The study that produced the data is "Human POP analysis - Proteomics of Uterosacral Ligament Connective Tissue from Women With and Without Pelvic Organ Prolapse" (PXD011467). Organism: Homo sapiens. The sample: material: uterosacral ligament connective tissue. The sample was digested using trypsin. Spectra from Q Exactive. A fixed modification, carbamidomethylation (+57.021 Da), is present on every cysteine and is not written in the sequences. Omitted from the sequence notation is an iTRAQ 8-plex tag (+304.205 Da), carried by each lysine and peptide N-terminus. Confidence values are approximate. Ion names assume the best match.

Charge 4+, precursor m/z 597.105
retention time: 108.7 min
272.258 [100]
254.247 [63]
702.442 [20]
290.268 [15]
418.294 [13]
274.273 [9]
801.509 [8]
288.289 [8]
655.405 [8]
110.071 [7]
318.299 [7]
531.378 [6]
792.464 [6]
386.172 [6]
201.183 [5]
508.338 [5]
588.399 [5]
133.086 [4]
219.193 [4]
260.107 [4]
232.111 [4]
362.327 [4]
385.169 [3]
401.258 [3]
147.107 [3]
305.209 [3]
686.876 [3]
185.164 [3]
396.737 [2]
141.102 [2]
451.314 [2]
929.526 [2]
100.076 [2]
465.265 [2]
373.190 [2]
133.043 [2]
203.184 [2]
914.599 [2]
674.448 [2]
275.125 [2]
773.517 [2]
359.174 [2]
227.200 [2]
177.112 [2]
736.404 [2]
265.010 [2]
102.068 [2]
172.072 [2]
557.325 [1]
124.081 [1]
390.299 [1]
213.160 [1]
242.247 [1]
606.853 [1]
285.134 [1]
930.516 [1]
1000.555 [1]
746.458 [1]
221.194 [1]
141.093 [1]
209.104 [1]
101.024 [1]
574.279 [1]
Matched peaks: H immonium 110.071 | C(cam) immonium 133.043 | tag ion 305.209 | internal VCV 359.174 | internal LVC 373.190 | a1 390.299 | y4++ 396.737 | b1 418.294 | y1 451.314 | y5++ 465.265 | y2 508.338 | b2 531.378 | y7++ 557.325 | b3 588.399 | y8++ 606.853 | y3 655.405 | a4 674.448 | y9++ 686.876 | b4 702.442 | y10++ 736.404 | a5 773.517 | y4 792.464 | b5 801.509 | b6 914.599 | y5 929.526 | y6 1000.555
Best candidate: LLGNVLVCVLAHHFGK, near certain
PTMs: only the fixed ones | Chemical formula: C96[13C]14H181N29[15N]2O25S | Backbone bonds with an ion: 15 of 15 | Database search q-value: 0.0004 | Taxon: Homo sapiens | Observed mass: 2384.391 Da | Order not fixed by the main ion series: none